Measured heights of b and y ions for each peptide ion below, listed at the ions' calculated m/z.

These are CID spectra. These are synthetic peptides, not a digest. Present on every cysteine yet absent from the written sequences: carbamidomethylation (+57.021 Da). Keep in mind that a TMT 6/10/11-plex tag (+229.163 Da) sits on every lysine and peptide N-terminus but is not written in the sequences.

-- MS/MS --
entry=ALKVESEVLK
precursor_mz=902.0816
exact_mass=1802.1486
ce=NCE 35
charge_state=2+
301.207 ... 7% b1
376.276 ... 100% y1
402.755 ... 3% y5 2+
414.291 ... 4% b2
489.360 ... 43% y2
500.334 ... 3% b5 2+
516.811 ... 1% y7 2+
588.428 ... 32% y3
608.371 ... 16% b7 2+
657.905 ... 22% b8 2+
695.440 ... 3% y8 2+
714.447 ... 29% b9 2+
717.471 ... 8% y4
751.982 ... 16% y9 2+
771.549 ... 57% b3
804.503 ... 66% y5
870.618 ... 92% b4
933.545 ... 21% y6
999.660 ... 37% b5
1032.614 ... 29% y7
1086.692 ... 11% b6
1215.735 ... 48% b7
1314.803 ... 21% b8
1389.872 ... 11% y8
1427.887 ... 68% b9
1502.956 ... 4% y9

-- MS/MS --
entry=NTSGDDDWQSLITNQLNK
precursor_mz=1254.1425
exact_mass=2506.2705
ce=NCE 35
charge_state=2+
376.276 ... 7% y1
445.261 ... 5% b2
490.319 ... 16% y2
532.293 ... 4% b3
589.314 ... 3% b4
603.403 ... 15% y3
704.341 ... 42% b5
731.461 ... 13% y4
819.368 ... 54% b6
845.504 ... 18% y5
902.476 ... 8% y13 2+
934.395 ... 100% b7
946.552 ... 66% y6
1059.636 ... 38% y7
1082.540 ... 2% y17 2+
1120.474 ... 17% b8
1172.720 ... 15% y8
1259.752 ... 7% y9
1335.565 ... 7% b10
1387.811 ... 9% y10
1448.649 ... 16% b11
1561.733 ... 29% b12
1573.890 ... 53% y11
1662.781 ... 5% b13
1688.917 ... 29% y12
1776.824 ... 4% b14
1803.944 ... 21% y13
1904.882 ... 5% b15
1918.971 ... 1% y14
1975.992 ... 2% y15

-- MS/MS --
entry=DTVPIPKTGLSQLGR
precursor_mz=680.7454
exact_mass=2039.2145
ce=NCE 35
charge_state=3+
345.224 ... 17% y3
446.245 ... 25% b2
473.283 ... 6% y4
545.313 ... 55% b3
560.315 ... 6% y5
594.867 ... 2% y9 2+
605.384 ... 21% b7 2+
642.366 ... 15% b4
643.393 ... 83% y10 2+
655.908 ... 5% b8 2+
673.399 ... 1% y6
684.419 ... 5% b9 2+
699.935 ... 4% y11 2+
730.421 ... 11% y7
740.961 ... 11% b10 2+
748.462 ... 100% y12 2+
755.450 ... 34% b5
784.477 ... 5% b11 2+
797.996 ... 15% y13 2+
831.468 ... 16% y8
848.506 ... 56% b12 2+
905.048 ... 10% b13 2+
933.559 ... 28% b14 2+
1188.726 ... 2% y9
1285.779 ... 14% y10
1495.916 ... 4% y12

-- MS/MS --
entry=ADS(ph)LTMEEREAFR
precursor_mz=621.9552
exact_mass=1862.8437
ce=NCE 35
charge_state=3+
301.207 ... 1% b1
322.187 ... 1% y2
339.688 ... 10% y5 2+
393.224 ... 5% y3
404.209 ... 22% y6 2+
416.234 ... 7% b2
468.730 ... 4% y7 2+
522.267 ... 3% y4
534.251 ... 6% y8 2+
583.233 ... 100% b3
584.774 ... 11% y9 2+
641.316 ... 23% y10 2+
671.799 ... 1% b9 2+
678.368 ... 1% y5
724.816 ... 3% y11 2+
736.320 ... 3% b10 2+
771.839 ... 2% b11 2+
782.329 ... 2% y12 2+
797.364 ... 4% b5
807.411 ... 1% y6
845.373 ... 6% b12 2+
1057.447 ... 2% b7
1186.490 ... 1% b8

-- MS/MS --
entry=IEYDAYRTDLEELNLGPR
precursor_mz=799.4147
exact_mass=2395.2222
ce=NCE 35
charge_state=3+
329.193 ... 2% y3
343.254 ... 6% b1
442.277 ... 4% y4
464.248 ... 2% y8 2+
472.297 ... 10% b2
520.790 ... 3% y9 2+
556.320 ... 5% y5
570.798 ... 6% b7 2+
578.304 ... 1% y10 2+
621.322 ... 2% b8 2+
628.828 ... 4% y11 2+
635.360 ... 7% b3
669.404 ... 19% y6
678.835 ... 71% b9 2+
706.878 ... 4% y12 2+
735.377 ... 12% b10 2+
750.387 ... 72% b4
788.410 ... 9% y13 2+
821.424 ... 10% b5
823.928 ... 100% y14 2+
864.420 ... 10% b12 2+
881.442 ... 7% y15 2+
920.962 ... 4% b13 2+
927.489 ... 11% y8
962.974 ... 14% y16 2+
977.983 ... 25% b14 2+
984.488 ... 9% b6
1027.495 ... 13% y17 2+
1034.525 ... 9% b15 2+
1040.573 ... 38% y9
1063.036 ... 11% b16 2+
1111.562 ... 9% b17 2+
1140.589 ... 1% b7
1155.600 ... 8% y10
1256.648 ... 10% y11
1356.663 ... 1% b9

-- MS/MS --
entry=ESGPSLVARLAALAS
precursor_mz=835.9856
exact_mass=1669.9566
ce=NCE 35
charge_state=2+
359.213 ... 6% b1
446.245 ... 5% b2
503.266 ... 5% b3
536.330 ... 1% y11 2+
563.825 ... 8% b9 2+
584.856 ... 1% y12 2+
600.319 ... 2% b4
613.367 ... 1% y13 2+
620.367 ... 4% b10 2+
655.885 ... 12% b11 2+
687.351 ... 6% b5
691.404 ... 44% b12 2+
701.430 ... 4% y7
747.946 ... 57% b13 2+
772.468 ... 11% y8
783.464 ... 100% b14 2+
800.435 ... 14% b6
871.536 ... 7% y9
899.504 ... 9% b7
970.541 ... 5% b8
984.620 ... 3% y10
1071.652 ... 2% y11
1126.642 ... 2% b9
1168.705 ... 7% y12
1225.726 ... 8% y13
1310.763 ... 1% b11
1312.758 ... 11% y14
1381.800 ... 3% b12

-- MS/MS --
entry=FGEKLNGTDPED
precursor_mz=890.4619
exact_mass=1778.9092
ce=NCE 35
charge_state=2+
360.140 ... 1% y3
563.303 ... 1% b3
574.347 ... 2% b6 2+
602.858 ... 1% b7 2+
653.382 ... 2% b8 2+
702.346 ... 7% y11 2+
710.895 ... 100% b9 2+
759.422 ... 2% b10 2+
823.943 ... 6% b11 2+
860.363 ... 2% y8
1420.784 ... 3% b9

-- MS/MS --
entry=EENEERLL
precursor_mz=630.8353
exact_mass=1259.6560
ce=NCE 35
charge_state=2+
245.186 ... 3% y2
359.213 ... 16% b1
401.287 ... 27% y3
488.255 ... 25% b2
508.746 ... 65% b6 2+
530.330 ... 92% y4
565.288 ... 24% b7 2+
602.298 ... 21% b3
659.372 ... 4% y5
731.341 ... 100% b4
773.415 ... 22% y6
860.383 ... 38% b5
902.458 ... 14% y7

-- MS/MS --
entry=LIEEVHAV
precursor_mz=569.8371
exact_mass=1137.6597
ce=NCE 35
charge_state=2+
326.182 ... 6% y3
343.254 ... 1% b1
425.251 ... 8% y4
456.338 ... 1% b2
475.779 ... 100% b6 2+
511.298 ... 84% b7 2+
554.293 ... 2% y5
585.381 ... 4% b3
714.424 ... 18% b4
796.420 ... 1% y7
813.492 ... 33% b5
950.551 ... 2% b6

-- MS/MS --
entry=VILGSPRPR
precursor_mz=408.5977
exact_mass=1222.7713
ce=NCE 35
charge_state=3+
175.119 ... 16% y1
263.166 ... 31% y4 2+
272.172 ... 31% y2
306.682 ... 13% y5 2+
329.239 ... 27% b1
335.193 ... 10% y6 2+
391.735 ... 11% y7 2+
428.273 ... 3% y3
442.323 ... 100% b2
448.277 ... 51% y8 2+
476.811 ... 25% b7 2+
525.326 ... 49% y4
555.407 ... 30% b3
612.428 ... 67% b4
669.379 ... 12% y6
699.460 ... 20% b5
782.463 ... 5% y7
895.547 ... 2% y8

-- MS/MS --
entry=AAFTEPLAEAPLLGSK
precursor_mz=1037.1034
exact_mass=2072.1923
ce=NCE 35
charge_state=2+
301.207 ... 5% b1
372.244 ... 15% b2
376.276 ... 5% y1
463.308 ... 6% y2
519.313 ... 24% b3
520.329 ... 28% y3
620.361 ... 24% b4
633.413 ... 14% y4
746.497 ... 3% y5
749.403 ... 90% b5
843.550 ... 74% y6
846.456 ... 8% b6
914.587 ... 43% y7
959.540 ... 25% b7
1043.630 ... 8% y8
1114.667 ... 20% y9
1159.620 ... 37% b9
1227.751 ... 5% y10
1230.657 ... 36% b10
1324.804 ... 100% y11
1327.710 ... 2% b11
1440.794 ... 6% b12
1453.846 ... 11% y12
1553.878 ... 8% b13
1554.894 ... 17% y13
1610.899 ... 2% b14
1697.931 ... 2% b15
1701.962 ... 7% y14
1773.000 ... 5% y15

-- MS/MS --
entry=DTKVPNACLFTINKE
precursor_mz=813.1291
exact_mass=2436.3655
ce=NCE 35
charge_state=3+
345.197 ... 14% b1
402.255 ... 13% b3 2+
446.245 ... 3% b2
451.789 ... 25% b4 2+
500.316 ... 4% b5 2+
505.318 ... 13% y2
557.337 ... 41% b6 2+
592.856 ... 32% b7 2+
619.361 ... 62% y3
627.342 ... 26% y8 2+
672.871 ... 98% b8 2+
719.882 ... 1% y10 2+
729.413 ... 100% b9 2+
732.445 ... 42% y4
768.408 ... 11% y11 2+
803.503 ... 40% b3
833.493 ... 57% y5
853.471 ... 44% b11 2+
902.571 ... 33% b4
910.013 ... 6% b12 2+
967.034 ... 15% b13 2+
980.561 ... 58% y6
996.571 ... 7% y13 2+
999.624 ... 1% b5
1047.095 ... 17% y14 2+
1093.646 ... 18% y7
1113.667 ... 3% b6
1145.663 ... 2% b14 2+
1184.704 ... 5% b7
1253.676 ... 10% y8
1324.713 ... 7% y9
1344.735 ... 2% b8
1438.756 ... 2% y10
1457.819 ... 3% b9
1535.809 ... 17% y11
1604.887 ... 2% b10

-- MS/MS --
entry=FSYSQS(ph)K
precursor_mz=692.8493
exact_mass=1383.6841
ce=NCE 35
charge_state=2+
376.276 ... 100% y1
377.239 ... 53% b1
379.686 ... 2% y4 2+
461.218 ... 3% y5 2+
464.271 ... 34% b2
504.734 ... 11% y6 2+
543.274 ... 17% y2
627.334 ... 43% b3
671.333 ... 89% y3
714.366 ... 13% b4
758.365 ... 22% y4
842.425 ... 23% b5
921.428 ... 8% y5
1008.460 ... 21% y6
1009.423 ... 10% b6